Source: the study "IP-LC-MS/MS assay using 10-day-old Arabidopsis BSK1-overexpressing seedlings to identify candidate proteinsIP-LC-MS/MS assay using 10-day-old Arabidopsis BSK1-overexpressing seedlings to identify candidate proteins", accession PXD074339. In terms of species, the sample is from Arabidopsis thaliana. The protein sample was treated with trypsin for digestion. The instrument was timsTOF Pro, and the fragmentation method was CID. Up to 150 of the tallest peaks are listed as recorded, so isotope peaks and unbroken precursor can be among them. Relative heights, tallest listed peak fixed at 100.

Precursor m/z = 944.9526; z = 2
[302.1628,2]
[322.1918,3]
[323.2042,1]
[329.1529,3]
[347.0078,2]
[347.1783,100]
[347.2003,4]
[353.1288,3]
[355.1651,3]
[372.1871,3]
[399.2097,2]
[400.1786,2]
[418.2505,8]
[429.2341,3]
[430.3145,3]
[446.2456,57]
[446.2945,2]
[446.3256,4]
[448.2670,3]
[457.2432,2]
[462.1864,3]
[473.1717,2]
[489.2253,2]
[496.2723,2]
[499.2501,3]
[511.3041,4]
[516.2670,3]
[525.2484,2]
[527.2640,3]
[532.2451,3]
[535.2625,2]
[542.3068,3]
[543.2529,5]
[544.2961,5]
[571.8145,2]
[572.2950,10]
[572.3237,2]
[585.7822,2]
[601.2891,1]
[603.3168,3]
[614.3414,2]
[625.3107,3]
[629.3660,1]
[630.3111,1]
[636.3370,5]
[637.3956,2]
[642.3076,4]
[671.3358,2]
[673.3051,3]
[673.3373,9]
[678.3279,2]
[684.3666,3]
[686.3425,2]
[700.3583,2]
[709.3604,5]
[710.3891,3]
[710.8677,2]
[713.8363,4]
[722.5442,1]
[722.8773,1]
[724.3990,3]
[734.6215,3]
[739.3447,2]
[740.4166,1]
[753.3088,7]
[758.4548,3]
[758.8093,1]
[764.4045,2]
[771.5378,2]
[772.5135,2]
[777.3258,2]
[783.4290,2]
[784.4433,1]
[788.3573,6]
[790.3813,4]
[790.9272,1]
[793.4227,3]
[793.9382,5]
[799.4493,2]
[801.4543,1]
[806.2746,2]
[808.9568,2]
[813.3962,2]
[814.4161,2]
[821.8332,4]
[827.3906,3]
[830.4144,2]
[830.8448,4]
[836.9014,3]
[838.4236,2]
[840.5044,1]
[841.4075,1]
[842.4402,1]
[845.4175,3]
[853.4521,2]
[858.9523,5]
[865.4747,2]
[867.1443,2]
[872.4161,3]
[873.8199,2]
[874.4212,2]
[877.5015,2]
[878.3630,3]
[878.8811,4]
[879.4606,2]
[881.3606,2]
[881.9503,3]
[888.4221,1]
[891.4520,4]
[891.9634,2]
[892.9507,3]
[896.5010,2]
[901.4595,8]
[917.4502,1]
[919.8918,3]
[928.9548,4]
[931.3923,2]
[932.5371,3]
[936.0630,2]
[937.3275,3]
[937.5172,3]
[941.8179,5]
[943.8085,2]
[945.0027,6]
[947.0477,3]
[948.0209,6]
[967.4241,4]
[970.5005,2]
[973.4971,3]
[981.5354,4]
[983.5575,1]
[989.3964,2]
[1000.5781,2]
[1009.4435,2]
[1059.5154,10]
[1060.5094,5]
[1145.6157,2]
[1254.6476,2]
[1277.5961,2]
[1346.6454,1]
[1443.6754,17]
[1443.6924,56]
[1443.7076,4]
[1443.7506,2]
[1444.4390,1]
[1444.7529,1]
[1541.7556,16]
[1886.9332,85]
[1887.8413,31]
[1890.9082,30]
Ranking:
1) [Carbamidomethyl]-AAFVPASESAIDTSYFR: 0.40
2) anything else: 0.60
Observed mass: 1887.891 Da
Fragment annotation: 322.1918 = y2, 572.2950 = y4, 673.3373 = y5, 788.3573 = y6, 901.4595 = y7, 1059.5154 = y9, 1346.6454 = y12, 1443.6754 = y13, 845.4175 = y15++, 347.1783 = b3, 446.2456 = b4, 614.3414 = b6, 830.4144 = b8, 917.4502 = b9, 585.7822 = y10-H2O++, 713.8363 = y13-NH3++, 836.9014 = y15-NH3++, 872.4161 = y16-NH3++, 418.2505 = a4, 1060.5094 = y9 13C